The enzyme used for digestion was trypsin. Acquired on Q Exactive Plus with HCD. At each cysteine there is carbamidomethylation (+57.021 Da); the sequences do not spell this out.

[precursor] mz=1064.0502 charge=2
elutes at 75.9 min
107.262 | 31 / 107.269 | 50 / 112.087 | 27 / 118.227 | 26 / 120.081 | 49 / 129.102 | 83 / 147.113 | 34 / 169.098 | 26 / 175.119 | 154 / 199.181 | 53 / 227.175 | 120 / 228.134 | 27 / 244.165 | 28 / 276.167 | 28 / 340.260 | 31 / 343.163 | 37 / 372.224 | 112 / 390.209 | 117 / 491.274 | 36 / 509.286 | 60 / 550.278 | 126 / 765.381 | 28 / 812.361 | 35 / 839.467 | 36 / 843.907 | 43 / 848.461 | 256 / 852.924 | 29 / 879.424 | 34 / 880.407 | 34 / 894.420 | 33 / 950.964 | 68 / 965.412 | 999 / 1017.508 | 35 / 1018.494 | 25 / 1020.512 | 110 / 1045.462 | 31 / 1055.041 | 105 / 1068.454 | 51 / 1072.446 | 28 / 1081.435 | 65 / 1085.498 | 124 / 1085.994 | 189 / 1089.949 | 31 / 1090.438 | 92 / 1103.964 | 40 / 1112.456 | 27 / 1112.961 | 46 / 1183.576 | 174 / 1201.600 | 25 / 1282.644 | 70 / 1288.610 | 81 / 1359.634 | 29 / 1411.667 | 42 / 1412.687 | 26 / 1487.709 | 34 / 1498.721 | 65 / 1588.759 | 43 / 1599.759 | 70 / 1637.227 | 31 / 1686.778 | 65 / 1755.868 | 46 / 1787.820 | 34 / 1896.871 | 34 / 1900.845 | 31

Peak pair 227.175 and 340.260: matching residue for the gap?
The gap equals 113.085 and corresponds to leucine or isoleucine (L/I), which has a residue mass of 113.084.

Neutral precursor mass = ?
2126.086 Da, where the mass equals 2 times (m/z − 1.00728).

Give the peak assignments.
129.102	y1-H2O
147.113	y1
199.181	a2
227.175	b2
340.260	b3
372.224	y3
491.274	y4-H2O
509.286	y4
843.907	y15++
848.461	y7
894.420	y16++
950.964	y17++
1020.512	y9
1055.041	prec-H2O++
1183.576	y10
1282.644	y11
1411.667	y12
1498.721	y13
1599.759	y14
1686.778	y15
1755.868	b16
1787.820	y16

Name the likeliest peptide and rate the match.
1. ILLTSTSEVYGDPLEHPQK (prob. 0.99)

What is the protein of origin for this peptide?
UDP-glucuronate decarboxylase (AXG93_812s1140, A0A176VXS0), residues 142 to 160.

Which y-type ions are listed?
y1, y3, y4, y7, y9, y10, y11, y12, y13, y14, y15, y16 and y17.